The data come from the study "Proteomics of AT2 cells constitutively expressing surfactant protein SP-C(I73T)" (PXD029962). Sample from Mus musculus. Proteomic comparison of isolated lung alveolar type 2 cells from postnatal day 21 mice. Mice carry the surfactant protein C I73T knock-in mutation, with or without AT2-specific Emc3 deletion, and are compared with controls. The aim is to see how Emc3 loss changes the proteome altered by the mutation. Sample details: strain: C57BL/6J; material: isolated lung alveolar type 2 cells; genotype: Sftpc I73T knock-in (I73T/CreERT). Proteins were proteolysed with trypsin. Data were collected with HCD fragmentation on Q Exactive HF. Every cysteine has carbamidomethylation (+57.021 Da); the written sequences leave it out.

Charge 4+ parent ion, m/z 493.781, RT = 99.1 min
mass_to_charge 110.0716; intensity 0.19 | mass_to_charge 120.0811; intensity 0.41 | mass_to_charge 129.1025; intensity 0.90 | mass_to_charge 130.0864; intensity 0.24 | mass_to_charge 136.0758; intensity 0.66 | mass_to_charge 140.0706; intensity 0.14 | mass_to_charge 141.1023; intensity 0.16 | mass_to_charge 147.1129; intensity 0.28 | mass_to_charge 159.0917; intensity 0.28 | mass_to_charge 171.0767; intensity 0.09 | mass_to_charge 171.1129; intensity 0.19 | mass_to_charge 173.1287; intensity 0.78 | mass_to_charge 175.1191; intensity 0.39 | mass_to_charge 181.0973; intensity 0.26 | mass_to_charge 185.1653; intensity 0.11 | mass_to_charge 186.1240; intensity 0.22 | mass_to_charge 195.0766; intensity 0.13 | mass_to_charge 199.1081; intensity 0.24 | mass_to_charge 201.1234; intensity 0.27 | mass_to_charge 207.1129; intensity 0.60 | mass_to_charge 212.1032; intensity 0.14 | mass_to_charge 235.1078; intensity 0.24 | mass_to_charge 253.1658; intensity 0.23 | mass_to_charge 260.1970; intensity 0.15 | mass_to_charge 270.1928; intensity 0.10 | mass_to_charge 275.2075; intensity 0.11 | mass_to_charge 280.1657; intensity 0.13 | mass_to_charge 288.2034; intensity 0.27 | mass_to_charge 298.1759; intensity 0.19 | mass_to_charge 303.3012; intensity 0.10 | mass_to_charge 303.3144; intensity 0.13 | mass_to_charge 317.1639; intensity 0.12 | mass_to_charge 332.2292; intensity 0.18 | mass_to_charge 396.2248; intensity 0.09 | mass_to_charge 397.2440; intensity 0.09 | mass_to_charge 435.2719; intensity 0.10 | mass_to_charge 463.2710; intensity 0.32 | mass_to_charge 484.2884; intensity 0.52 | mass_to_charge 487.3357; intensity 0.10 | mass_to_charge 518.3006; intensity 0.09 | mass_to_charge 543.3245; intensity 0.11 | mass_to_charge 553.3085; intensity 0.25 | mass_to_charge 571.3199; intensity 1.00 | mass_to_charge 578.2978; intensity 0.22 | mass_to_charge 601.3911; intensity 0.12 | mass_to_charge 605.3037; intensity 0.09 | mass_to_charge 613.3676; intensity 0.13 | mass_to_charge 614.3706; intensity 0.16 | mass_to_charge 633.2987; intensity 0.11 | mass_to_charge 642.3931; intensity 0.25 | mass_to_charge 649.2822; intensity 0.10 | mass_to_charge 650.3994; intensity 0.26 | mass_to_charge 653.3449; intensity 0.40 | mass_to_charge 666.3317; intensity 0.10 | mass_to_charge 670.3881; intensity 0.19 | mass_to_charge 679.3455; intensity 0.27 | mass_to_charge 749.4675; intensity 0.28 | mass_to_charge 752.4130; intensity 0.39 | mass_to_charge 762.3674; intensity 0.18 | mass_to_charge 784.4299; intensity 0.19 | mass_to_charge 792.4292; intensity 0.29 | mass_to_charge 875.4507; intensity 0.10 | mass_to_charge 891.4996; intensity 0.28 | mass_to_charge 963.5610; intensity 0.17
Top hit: IRVN(+0.98)SVNPTVVLTDMGKK
Chance of being right: 0.98
Modified residues: deamidation on N4
Molecular formula: C85H150N24O27S
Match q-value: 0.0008
Taxon: Mus musculus
Fragment matches:
mass_to_charge 110.0716; intensity 0.19; assignment ? | mass_to_charge 120.0811; intensity 0.41; assignment ? | mass_to_charge 129.1025; intensity 0.90; assignment y1-H2O | mass_to_charge 130.0864; intensity 0.24; assignment y1-NH3 | mass_to_charge 136.0758; intensity 0.66; assignment ? | mass_to_charge 140.0706; intensity 0.14; assignment ? | mass_to_charge 141.1023; intensity 0.16; assignment ? | mass_to_charge 147.1129; intensity 0.28; assignment y1 | mass_to_charge 159.0917; intensity 0.28; assignment ? | mass_to_charge 171.0767; intensity 0.09; assignment ? | mass_to_charge 171.1129; intensity 0.19; assignment ? | mass_to_charge 173.1287; intensity 0.78; assignment ? | mass_to_charge 175.1191; intensity 0.39; assignment ? | mass_to_charge 181.0973; intensity 0.26; assignment ? | mass_to_charge 185.1653; intensity 0.11; assignment ? | mass_to_charge 186.1240; intensity 0.22; assignment ? | mass_to_charge 195.0766; intensity 0.13; assignment ? | mass_to_charge 199.1081; intensity 0.24; assignment ? | mass_to_charge 201.1234; intensity 0.27; assignment ? | mass_to_charge 207.1129; intensity 0.60; assignment ? | mass_to_charge 212.1032; intensity 0.14; assignment ? | mass_to_charge 235.1078; intensity 0.24; assignment ? | mass_to_charge 253.1658; intensity 0.23; assignment b2-NH3 | mass_to_charge 260.1970; intensity 0.15; assignment ? | mass_to_charge 270.1928; intensity 0.10; assignment b2 | mass_to_charge 275.2075; intensity 0.11; assignment y2 | mass_to_charge 280.1657; intensity 0.13; assignment int(PTV-H2O) | mass_to_charge 288.2034; intensity 0.27; assignment ? | mass_to_charge 298.1759; intensity 0.19; assignment int(PTV) | mass_to_charge 303.3012; intensity 0.10; assignment ? | mass_to_charge 303.3144; intensity 0.13; assignment ? | mass_to_charge 317.1639; intensity 0.12; assignment int(MGK) | mass_to_charge 332.2292; intensity 0.18; assignment y3 | mass_to_charge 396.2248; intensity 0.09; assignment ? | mass_to_charge 397.2440; intensity 0.09; assignment int(PTVV) | mass_to_charge 435.2719; intensity 0.10; assignment ? | mass_to_charge 463.2710; intensity 0.32; assignment y4 | mass_to_charge 484.2884; intensity 0.52; assignment b4 | mass_to_charge 487.3357; intensity 0.10; assignment ? | mass_to_charge 518.3006; intensity 0.09; assignment ? | mass_to_charge 543.3245; intensity 0.11; assignment a5 | mass_to_charge 553.3085; intensity 0.25; assignment b5-H2O | mass_to_charge 571.3199; intensity 1.00; assignment b5 | mass_to_charge 578.2978; intensity 0.22; assignment y5 | mass_to_charge 601.3911; intensity 0.12; assignment ? | mass_to_charge 605.3037; intensity 0.09; assignment ? | mass_to_charge 613.3676; intensity 0.13; assignment ? | mass_to_charge 614.3706; intensity 0.16; assignment ? | mass_to_charge 633.2987; intensity 0.11; assignment ? | mass_to_charge 642.3931; intensity 0.25; assignment a6 | mass_to_charge 649.2822; intensity 0.10; assignment ? | mass_to_charge 650.3994; intensity 0.26; assignment ? | mass_to_charge 653.3449; intensity 0.40; assignment ? | mass_to_charge 666.3317; intensity 0.10; assignment ? | mass_to_charge 670.3881; intensity 0.19; assignment b6 | mass_to_charge 679.3455; intensity 0.27; assignment y6 | mass_to_charge 749.4675; intensity 0.28; assignment ? | mass_to_charge 752.4130; intensity 0.39; assignment ? | mass_to_charge 762.3674; intensity 0.18; assignment ? | mass_to_charge 784.4299; intensity 0.19; assignment b7 | mass_to_charge 792.4292; intensity 0.29; assignment y7 | mass_to_charge 875.4507; intensity 0.10; assignment ? | mass_to_charge 891.4996; intensity 0.28; assignment y8 | mass_to_charge 963.5610; intensity 0.17; assignment ?